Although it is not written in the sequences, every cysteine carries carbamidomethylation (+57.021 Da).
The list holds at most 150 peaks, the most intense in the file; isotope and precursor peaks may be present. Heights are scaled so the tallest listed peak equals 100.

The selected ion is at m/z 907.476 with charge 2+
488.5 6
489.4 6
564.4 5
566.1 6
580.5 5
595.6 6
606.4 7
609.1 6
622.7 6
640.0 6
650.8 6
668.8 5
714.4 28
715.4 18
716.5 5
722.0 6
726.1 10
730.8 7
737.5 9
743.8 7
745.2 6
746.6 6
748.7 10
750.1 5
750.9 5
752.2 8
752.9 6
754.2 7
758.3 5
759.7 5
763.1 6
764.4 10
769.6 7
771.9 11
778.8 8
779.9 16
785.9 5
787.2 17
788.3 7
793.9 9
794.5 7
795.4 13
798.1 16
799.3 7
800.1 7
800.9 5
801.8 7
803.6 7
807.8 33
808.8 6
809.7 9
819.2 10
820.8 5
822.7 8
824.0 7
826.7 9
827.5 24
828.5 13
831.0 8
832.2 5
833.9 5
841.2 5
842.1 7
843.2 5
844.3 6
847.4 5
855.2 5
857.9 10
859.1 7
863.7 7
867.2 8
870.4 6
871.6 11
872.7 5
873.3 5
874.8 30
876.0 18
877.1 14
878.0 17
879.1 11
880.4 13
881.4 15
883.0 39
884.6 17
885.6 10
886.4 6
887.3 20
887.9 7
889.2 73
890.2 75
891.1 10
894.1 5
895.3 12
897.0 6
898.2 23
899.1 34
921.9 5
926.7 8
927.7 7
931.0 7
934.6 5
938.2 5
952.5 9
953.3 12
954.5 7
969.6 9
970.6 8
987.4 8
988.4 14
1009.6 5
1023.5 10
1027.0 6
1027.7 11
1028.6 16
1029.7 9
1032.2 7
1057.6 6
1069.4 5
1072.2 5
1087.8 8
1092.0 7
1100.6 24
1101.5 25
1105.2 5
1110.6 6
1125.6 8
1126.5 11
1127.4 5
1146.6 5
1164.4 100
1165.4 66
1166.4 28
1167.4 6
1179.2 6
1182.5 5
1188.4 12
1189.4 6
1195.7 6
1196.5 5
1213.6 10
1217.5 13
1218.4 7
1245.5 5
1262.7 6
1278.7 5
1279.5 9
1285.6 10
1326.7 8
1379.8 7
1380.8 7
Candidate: TVAYTNHTVLPEALER (99%)
Modifications: none | Elemental formula: C80H128N22O26 | Monoisotopic mass: 1812.9370 Da | Matched intensity: 23% | Bond coverage: 8 of 15 | Precursor neutral mass: 1812.937 Da | Order not fixed by the main ion series: T1-V2, Y4-T5, T8-V9, P11-E12, A13-R16
Ions assigned: y6 (714.4) | y7 +L (827.5) | y9 +TV (1027.7) | y10 +H (1164.4) | y11 +N (1278.7) | y13^2 +YT (771.9) | y14^2 +A (807.8) | b7 (787.2) | b9 +TV (987.4) | b10 +L (1100.6) | b12 +PE (1326.7) | y9-18 (1009.6) | y10-18 (1146.6) | b8-18 (870.4) | b9-18 (969.6) | b7+i (788.3) | y7+i (828.5) | y10+i (1165.4)

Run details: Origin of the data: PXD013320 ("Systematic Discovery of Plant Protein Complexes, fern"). Origin (species): Ceratopteris richardii. The sample: run type: fraction series; material: frond extract; extract: native extract, size exclusion chromatography. Proteolysis was carried out with trypsin. Note that the instrument was Orbitrap Fusion. Low-resolution MS/MS; allow 0.5 m/z on fragment masses.